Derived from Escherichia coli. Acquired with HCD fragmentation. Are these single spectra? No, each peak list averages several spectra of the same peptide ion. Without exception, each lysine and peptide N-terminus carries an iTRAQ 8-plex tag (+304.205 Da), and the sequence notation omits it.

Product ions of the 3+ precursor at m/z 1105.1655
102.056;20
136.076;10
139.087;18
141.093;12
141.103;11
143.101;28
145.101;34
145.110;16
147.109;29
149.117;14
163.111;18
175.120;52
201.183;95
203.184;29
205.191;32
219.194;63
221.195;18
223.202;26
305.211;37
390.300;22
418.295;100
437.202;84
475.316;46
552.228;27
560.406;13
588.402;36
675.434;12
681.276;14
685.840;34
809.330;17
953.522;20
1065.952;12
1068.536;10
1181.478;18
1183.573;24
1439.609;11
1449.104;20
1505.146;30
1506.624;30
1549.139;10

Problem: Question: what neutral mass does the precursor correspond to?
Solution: Applying (m/z − 1.00728) × 3 yields 3312.475 Da.

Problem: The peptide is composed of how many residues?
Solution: Number of residues: 22.

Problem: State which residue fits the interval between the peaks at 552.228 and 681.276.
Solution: Gap 129.048: glutamate (E), residue mass 129.043.

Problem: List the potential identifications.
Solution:
1) LGLSYDDDEEEEEDEKQEDMMR (very high, 99%)

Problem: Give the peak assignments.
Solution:
ion	m/z
b1	418.295
y3	437.202
y1	175.120
b2	475.316
whole tag	305.211
b3	588.402
y8^2	685.840
y4	552.228
b8	1183.573
a1	390.300
immonium E	102.056
b6	953.522
y6	809.330
y5	681.276
a3	560.406
b4	675.434
y14^2	1065.952
y21-18^2	1439.609
immonium Y	136.076
b7	1068.536